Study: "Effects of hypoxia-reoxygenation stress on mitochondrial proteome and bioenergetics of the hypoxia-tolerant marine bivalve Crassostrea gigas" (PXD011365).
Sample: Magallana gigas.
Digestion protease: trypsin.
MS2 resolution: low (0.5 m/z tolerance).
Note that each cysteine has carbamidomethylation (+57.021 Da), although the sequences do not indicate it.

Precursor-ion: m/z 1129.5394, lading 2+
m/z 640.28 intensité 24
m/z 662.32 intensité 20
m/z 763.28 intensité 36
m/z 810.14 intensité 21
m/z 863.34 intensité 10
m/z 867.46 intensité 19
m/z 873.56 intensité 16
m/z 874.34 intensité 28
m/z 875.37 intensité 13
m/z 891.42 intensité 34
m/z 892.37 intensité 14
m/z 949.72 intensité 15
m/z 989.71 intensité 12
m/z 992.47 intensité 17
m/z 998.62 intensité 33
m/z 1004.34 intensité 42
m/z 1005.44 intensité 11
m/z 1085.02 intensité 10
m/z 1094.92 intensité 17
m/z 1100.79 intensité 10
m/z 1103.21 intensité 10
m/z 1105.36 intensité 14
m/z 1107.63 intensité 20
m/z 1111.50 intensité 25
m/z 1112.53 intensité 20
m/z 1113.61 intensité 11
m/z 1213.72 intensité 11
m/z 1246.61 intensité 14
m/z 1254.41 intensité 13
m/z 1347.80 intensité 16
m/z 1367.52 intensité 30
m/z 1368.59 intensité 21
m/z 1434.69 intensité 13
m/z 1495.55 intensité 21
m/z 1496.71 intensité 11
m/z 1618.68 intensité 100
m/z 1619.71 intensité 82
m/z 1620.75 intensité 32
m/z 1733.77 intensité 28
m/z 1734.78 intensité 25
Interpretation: YVVYDPSSTIEIQTGDDDIK - 0.99
Molecular formula: C99H152N22O38; Precursor error: +0.2 ppm; Order not shown by the fragments: Y1-V2, V3-Y4, P6-S7, I10-E11, G15-K20
Interpreted peaks:
m/z 640.28 intensité 24 b5
m/z 662.32 intensité 20 y6
m/z 763.28 intensité 36 y7
m/z 810.14 intensité 21 y15²⁺
m/z 863.34 intensité 10 n/a
m/z 867.46 intensité 19 y16²⁺
m/z 873.56 intensité 16 n/a
m/z 874.34 intensité 28 y8-NH3
m/z 875.37 intensité 13 y8-NH3 13C
m/z 891.42 intensité 34 y8
m/z 892.37 intensité 14 y8 13C
m/z 949.72 intensité 15 n/a
m/z 989.71 intensité 12 n/a
m/z 992.47 intensité 17 n/a
m/z 998.62 intensité 33 y18²⁺
m/z 1004.34 intensité 42 y9
m/z 1005.44 intensité 11 y9 13C
m/z 1085.02 intensité 10 n/a
m/z 1094.92 intensité 17 n/a
m/z 1100.79 intensité 10 n/a
m/z 1103.21 intensité 10 n/a
m/z 1105.36 intensité 14 n/a
m/z 1107.63 intensité 20 b10-H2O
m/z 1111.50 intensité 25 n/a
m/z 1112.53 intensité 20 n/a
m/z 1113.61 intensité 11 n/a
m/z 1213.72 intensité 11 n/a
m/z 1246.61 intensité 14 y11
m/z 1254.41 intensité 13 b11
m/z 1347.80 intensité 16 y12
m/z 1367.52 intensité 30 b12
m/z 1368.59 intensité 21 b12 13C
m/z 1434.69 intensité 13 y13
m/z 1495.55 intensité 21 b13
m/z 1496.71 intensité 11 b13 13C
m/z 1618.68 intensité 100 y15
m/z 1619.71 intensité 82 y15 13C
m/z 1620.75 intensité 32 n/a
m/z 1733.77 intensité 28 y16
m/z 1734.78 intensité 25 y16 13C